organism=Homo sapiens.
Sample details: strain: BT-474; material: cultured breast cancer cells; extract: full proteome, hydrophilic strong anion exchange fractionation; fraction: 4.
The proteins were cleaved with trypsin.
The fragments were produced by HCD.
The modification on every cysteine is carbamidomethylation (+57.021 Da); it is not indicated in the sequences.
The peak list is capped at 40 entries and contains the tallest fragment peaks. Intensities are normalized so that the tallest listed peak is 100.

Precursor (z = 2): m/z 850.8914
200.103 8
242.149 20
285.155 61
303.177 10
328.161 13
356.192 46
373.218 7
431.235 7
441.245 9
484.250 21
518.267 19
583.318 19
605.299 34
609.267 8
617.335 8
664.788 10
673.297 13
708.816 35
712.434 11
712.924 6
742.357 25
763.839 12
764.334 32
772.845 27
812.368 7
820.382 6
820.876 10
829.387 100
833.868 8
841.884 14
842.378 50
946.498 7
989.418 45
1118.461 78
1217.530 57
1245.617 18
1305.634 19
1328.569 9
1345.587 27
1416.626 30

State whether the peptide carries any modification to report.
Yes, the following: carbamylation on the N-terminus.

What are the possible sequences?
(carb)-LQAQVECSHSSQQR
Estimated probability: 99%
Could also be: -

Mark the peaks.
y7 at 829.387; y9 at 1118.461; b2 at 285.155; y10 at 1217.530; p-NH3 2+ at 842.378; b3 at 356.192; y8 at 989.418; y12 2+ at 708.816; y5 at 605.299; y13-NH3 2+ at 764.334; y12 at 1416.626; y13 2+ at 772.845; y11 at 1345.587; y6 at 742.357; b4 at 484.250; b5 at 583.318; y4 at 518.267; p-H2O 2+ at 841.884; internal QAQ at 328.161; y11 2+ at 673.297; b13 2+ at 763.839; y2 at 303.177; y11-NH3 2+ at 664.788; y11-NH3 at 1328.569; internal QA at 200.103; y10 2+ at 609.267; y7-NH3 at 812.368; y3 at 431.235

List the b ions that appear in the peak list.
b2, b3, b4, b5 and b13.

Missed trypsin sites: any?
Zero missed sites.

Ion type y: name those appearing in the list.
y2, y3, y4, y5, y6, y7, y8, y9, y10, y11, y12 and y13.